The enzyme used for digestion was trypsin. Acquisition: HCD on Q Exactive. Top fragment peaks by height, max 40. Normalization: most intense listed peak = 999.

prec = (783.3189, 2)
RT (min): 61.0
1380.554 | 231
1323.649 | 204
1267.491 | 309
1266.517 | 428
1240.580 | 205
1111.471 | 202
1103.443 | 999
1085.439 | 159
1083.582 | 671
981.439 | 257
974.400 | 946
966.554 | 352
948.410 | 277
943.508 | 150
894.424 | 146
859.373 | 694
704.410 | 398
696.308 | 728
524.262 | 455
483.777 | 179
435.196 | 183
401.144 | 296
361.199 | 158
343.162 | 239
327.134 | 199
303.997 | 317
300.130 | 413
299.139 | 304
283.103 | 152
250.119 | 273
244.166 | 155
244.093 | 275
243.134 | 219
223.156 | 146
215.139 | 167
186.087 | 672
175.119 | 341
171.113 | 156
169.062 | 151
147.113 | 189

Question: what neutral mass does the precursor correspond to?
The expression (m/z − 1.00728) × 2 evaluates to 1564.623 Da.

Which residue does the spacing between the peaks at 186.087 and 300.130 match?
Observed difference: 114.043. Matching residue: asparagine (N). Residue mass: 114.043.

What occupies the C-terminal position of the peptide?
R = arginine.

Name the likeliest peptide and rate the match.
ANNYEDYGDYWR (high)

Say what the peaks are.
1103.44 is y8; 974.40 is y7; 696.31 is y5; 859.37 is y6; 186.09 is b2; 524.26 is y3; 1266.52 is y9; 300.13 is b3; 175.12 is y1; 1380.55 is y10; 1085.44 is y8-H2O; 361.20 is y2; 283.10 is b3-NH3; 169.06 is b2-NH3

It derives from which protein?
Angiotensin-converting enzyme 2 (ACE2, Q58DD0), residues 192 to 203.

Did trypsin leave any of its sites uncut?
It has none.

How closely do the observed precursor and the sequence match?
That is an error of +0.9 ppm, since the calculated m/z is 783.3182.

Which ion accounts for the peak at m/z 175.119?
m/z 175.119 is due to y1, that is, the last residue (R), charge 1+.